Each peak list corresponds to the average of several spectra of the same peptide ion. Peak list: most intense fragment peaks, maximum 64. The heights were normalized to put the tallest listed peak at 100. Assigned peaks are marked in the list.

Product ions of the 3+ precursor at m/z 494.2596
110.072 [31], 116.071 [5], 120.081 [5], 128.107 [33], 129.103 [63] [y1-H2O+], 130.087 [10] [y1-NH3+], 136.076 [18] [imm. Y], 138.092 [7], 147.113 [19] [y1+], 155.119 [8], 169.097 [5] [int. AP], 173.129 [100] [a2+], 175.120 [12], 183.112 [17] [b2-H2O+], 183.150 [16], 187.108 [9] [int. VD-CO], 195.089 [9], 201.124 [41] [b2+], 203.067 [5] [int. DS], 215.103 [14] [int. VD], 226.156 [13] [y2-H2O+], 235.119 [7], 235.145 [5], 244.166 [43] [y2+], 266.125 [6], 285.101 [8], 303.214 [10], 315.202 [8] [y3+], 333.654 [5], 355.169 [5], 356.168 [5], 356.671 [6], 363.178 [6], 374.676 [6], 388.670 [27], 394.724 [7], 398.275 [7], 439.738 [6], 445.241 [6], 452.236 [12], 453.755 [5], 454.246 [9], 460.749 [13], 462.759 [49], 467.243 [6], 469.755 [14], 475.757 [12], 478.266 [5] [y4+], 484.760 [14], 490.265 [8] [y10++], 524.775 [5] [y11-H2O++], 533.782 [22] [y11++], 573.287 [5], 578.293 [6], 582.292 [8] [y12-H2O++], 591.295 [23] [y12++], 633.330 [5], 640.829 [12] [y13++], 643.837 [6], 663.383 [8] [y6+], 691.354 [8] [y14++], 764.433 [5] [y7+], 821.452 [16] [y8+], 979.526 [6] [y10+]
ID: VTVDSGTGTGKYAPK
Confidence: very high
Lower-ranked matches: none
Modified residues: none
Share of listed intensity explained: 55%
Bond coverage: 12 of 14

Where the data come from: Sample: Escherichia coli. Note that fragmentation was by HCD.